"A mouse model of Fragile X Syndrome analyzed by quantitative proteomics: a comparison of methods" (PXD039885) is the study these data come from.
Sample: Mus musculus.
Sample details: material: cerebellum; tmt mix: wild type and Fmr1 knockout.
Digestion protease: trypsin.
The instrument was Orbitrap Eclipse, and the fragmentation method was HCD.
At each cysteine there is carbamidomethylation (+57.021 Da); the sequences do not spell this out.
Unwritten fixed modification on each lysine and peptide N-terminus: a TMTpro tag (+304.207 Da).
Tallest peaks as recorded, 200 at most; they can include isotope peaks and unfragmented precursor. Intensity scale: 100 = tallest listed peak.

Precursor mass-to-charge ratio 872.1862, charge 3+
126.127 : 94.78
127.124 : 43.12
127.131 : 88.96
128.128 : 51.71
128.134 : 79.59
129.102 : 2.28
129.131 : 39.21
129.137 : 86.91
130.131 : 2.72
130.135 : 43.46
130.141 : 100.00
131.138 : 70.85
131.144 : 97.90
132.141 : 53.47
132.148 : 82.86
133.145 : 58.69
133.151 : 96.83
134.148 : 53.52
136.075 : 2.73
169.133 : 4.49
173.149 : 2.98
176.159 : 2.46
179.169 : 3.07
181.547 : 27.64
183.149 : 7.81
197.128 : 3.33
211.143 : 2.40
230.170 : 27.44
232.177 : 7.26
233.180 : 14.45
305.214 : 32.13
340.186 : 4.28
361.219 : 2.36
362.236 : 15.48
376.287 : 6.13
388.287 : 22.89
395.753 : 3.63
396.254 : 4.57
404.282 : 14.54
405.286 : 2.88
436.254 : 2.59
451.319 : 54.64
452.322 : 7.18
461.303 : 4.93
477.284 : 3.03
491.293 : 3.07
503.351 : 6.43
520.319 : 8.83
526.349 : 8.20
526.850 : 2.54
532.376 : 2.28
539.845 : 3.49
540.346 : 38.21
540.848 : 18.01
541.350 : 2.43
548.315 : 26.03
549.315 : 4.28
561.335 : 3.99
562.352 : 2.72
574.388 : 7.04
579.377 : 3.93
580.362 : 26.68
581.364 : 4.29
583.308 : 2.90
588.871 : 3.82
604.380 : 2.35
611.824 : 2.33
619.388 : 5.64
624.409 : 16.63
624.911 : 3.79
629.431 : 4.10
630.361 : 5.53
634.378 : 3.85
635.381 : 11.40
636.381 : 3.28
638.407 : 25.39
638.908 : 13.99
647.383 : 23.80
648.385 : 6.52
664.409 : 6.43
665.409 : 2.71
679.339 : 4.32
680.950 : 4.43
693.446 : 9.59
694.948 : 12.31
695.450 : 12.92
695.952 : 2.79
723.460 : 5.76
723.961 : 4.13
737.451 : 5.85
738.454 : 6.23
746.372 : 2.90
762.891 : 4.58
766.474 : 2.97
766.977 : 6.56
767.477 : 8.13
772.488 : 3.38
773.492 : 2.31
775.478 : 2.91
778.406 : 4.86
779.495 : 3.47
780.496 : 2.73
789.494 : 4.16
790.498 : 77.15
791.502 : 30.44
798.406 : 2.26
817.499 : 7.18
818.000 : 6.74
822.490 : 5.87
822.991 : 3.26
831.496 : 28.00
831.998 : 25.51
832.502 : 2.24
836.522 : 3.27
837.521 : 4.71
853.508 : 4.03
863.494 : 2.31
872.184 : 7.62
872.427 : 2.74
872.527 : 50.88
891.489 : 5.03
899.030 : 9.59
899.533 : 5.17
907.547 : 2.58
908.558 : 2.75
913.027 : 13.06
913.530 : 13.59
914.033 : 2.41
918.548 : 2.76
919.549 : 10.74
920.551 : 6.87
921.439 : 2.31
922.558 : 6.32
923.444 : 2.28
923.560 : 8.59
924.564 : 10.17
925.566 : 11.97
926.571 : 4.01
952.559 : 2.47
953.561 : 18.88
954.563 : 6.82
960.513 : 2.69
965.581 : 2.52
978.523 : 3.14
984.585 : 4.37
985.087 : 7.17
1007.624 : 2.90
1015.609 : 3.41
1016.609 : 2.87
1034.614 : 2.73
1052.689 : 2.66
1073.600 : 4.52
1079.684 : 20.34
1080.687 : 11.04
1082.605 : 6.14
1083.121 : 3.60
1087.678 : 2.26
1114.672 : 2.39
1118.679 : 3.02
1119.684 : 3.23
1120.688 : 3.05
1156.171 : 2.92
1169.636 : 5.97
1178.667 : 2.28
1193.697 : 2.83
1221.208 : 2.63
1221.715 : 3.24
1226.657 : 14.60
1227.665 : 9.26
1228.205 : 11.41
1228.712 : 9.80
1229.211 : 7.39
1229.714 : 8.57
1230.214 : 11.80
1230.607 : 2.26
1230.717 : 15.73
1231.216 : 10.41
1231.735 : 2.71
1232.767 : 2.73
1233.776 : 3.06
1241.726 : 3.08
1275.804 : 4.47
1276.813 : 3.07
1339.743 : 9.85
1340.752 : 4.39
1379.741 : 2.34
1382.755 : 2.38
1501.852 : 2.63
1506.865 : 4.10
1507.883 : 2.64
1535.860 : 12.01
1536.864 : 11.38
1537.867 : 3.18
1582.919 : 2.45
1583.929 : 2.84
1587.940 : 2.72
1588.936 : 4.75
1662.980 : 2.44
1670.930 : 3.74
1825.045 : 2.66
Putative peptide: GWVKPVIGSEYPLEK
Confidence: almost certain, 99%
Modified residues: only the fixed ones
Elemental formula: C105[13C]21H199N21[15N]6O31
Calculated mass: 2613.5352 Da
Explained intensity: 75%
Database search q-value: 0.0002
Source protein: Quinone oxidoreductase (Cryz, P47199)
Location: 295-309
Species: Mus musculus
Annotated peaks: 126.127 reporter ion | 127.124 reporter ion | 127.131 reporter ion | 128.128 reporter ion | 128.134 reporter ion | 129.131 reporter ion | 129.137 reporter ion | 130.131 reporter ion | 130.135 reporter ion | 130.141 reporter ion | 131.138 reporter ion | 131.144 reporter ion | 132.141 reporter ion | 132.148 reporter ion | 133.145 reporter ion | 133.151 reporter ion | 134.148 reporter ion | 136.075 immonium Y | 169.133 internal-PV-CO | 183.149 internal-PL-CO | 197.128 internal-PV | 211.143 internal-PL | 305.214 intact tag | 340.186 internal-PLE | 362.236 b1 | 395.753 y4++ | 451.319 y1 | 452.322 y1 iso1 | 477.284 y5++ | 520.319 a2 | 532.376 internal-VK | 540.346 b4++ | 540.848 b4++ iso1 | 541.350 b4++ iso2 | 548.315 b2 | 549.315 b2 iso1 | 562.352 y2-H2O | 580.362 y2 | 581.364 y2 iso1 | 583.308 internal-PVIGSE | 588.871 b5++ | 619.388 a3 | 629.431 internal-VKP | 638.407 b6++ | 638.908 b6++ iso1 | 647.383 b3 | 648.385 b3 iso1 | 693.446 y3 | 694.948 b7++ | 695.450 b7++ iso1 | 695.952 b7++ iso2 | 723.460 b8++ | 723.961 b8++ iso1 | 766.977 b9++ | 767.477 b9++ iso1 | 772.488 y4-H2O | 773.492 y4-H2O iso1 | 790.498 y4 | 791.502 y4 iso1 | 822.490 b10-H2O++ | 822.991 b10-H2O++ iso1 | 831.496 b10++ | 831.998 b10++ iso1 | 832.502 b10++ iso2 | 872.184 p+++ | 913.027 b11++ | 913.530 b11++ iso1 | 914.033 b11++ iso2 | 953.561 y5 | 954.563 y5 iso1 | 984.585 y12++ | 985.087 y12++ iso1 | 1079.684 b4 | 1080.687 b4 iso1 | 1082.605 y6 | 1169.636 y7 | 1226.657 y8 | 1227.665 y8 iso1 | 1275.804 b6 | 1276.813 b6 iso1 | 1339.743 y9 | 1340.752 y9 iso1 | 1535.860 y11 | 1536.864 y11 iso1 | 1537.867 y11 iso2 | 1825.045 b11